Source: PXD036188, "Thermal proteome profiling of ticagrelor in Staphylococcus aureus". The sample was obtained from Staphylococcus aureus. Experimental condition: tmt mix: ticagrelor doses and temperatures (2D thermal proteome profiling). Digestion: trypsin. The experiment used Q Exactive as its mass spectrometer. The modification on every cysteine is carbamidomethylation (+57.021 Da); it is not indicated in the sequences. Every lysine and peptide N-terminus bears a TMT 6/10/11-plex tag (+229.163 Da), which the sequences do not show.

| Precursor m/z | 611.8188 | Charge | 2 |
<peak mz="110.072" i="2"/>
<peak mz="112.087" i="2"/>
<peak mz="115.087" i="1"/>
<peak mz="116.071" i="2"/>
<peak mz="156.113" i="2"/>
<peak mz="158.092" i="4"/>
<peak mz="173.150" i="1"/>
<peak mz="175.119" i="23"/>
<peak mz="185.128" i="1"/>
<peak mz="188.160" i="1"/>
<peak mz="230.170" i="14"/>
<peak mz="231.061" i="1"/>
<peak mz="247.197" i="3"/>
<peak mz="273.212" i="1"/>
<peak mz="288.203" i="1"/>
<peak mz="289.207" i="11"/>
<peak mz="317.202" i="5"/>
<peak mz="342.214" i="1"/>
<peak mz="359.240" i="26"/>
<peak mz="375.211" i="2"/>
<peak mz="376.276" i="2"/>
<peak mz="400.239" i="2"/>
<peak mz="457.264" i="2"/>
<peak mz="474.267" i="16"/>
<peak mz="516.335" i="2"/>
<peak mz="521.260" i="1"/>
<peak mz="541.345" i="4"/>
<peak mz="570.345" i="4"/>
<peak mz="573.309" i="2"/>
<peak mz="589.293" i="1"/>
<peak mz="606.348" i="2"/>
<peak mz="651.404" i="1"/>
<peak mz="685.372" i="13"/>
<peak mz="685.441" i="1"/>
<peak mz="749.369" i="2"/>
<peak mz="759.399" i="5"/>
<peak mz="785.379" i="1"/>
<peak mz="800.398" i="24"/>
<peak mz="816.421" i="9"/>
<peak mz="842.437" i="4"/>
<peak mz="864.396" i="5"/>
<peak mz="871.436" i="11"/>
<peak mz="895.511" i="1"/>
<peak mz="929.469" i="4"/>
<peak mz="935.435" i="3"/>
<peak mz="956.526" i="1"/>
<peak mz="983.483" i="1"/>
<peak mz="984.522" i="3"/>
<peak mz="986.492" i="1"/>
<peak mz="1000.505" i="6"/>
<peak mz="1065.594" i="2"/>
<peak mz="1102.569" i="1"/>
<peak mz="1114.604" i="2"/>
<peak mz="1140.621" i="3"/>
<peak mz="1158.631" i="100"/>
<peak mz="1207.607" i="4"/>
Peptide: SM[Oxidation]GIDDALR
Conf.: 0.99
Elemental formula: C47[13C]4H88N13[15N]O18S
Precursor error: +0.3 ppm
Explained intensity: 52%
Backbone bonds with an ion: 8 of 8
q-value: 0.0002
From protein: GTPase Obg (obg, Q99TK9)
Protein positions: 401-409
Organism: Staphylococcus aureus
Order not fixed by the main ion series: none
Fragment ions: [(175.119, "y1"), (288.203, "y2"), (359.240, "y3"), (474.267, "y4"), (589.293, "y5"), (759.399, "y7"), (317.202, "b1"), (521.260, "b3"), (749.369, "b5"), (864.396, "b6"), (935.435, "b7"), (158.092, "y1-NH3"), (342.214, "y3-NH3"), (842.437, "y8-CH4SO"), (400.239, "b2-CH4SO"), (457.264, "b3-CH4SO"), (570.345, "b4-CH4SO"), (685.372, "b5-CH4SO"), (800.398, "b6-CH4SO"), (871.436, "b7-CH4SO"), (984.522, "b8-CH4SO"), (289.207, "a1"), (112.087, "R-NH3 immonium"), (230.170, "whole tag")]